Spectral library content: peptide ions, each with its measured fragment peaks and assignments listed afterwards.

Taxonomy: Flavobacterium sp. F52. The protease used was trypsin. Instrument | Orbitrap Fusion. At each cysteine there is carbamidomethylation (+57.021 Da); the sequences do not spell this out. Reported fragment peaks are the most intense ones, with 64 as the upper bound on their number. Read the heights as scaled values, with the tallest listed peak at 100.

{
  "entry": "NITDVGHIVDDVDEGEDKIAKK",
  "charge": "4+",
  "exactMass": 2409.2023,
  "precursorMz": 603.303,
  "peaks": {"228.1359": [6, "b2"],"351.7285": [3, "y6(2+)"],"509.2794": [7, "y9(2+)"],"546.5161": 3,"547.3055": 4,"547.6293": 5,"547.9649": 5,"558.2806": [4, "y10-NH3(2+)"],"566.7894": [9, "y10(2+)"],"567.7401": 3,"570.6382": 3,"570.9670": 5,"570.9962": 3,"578.0385": 3,"584.2884": 3,"591.0409": 3,"594.7894": 9,"595.0417": 25,"595.2931": 17,"596.3197": 4,"597.2992": 6,"597.6531": 4,"599.0490": [6, "precursor-NH3(4+)"],"599.3079": 4,"599.5419": 4,"599.7998": 8,"604.9734": 6,"605.6458": 4,"616.3306": [6, "y11(2+)"],"623.3141": [10, "y17(3+)"],"656.3359": [4, "y18(3+)"],"656.6700": 16,"669.8474": 3,"672.3798": 3,"673.8318": [4, "y12(2+)"],"689.6720": 4,"694.6787": [18, "y19(3+)"],"722.3585": [12, "y13-H2O(2+)"],"728.3616": [100, "y20(3+)"],"731.3532": [6, "y13(2+)"],"733.8779": 5,"734.3863": 5,"736.3602": 3,"754.7135": 3,"756.0529": 3,"763.7221": 7,"766.0547": [4, "y21(3+)"],"766.3909": [8, "y21(3+) isotope"],"767.0618": 5,"769.3804": 12,"770.3985": 5,"780.8877": [9, "y14(2+)"],"790.4232": 5,"797.8929": 3,"803.8533": 3,"812.3659": 16,"837.4224": [5, "y15(2+)"],"847.4498": 6,"847.9435": 9,"854.9259": 3,"888.5063": [6, "y8"],"919.9234": 5,"934.4724": [4, "y17(2+)"],"1018.9901": 6}
}
Estimated probability: 0.99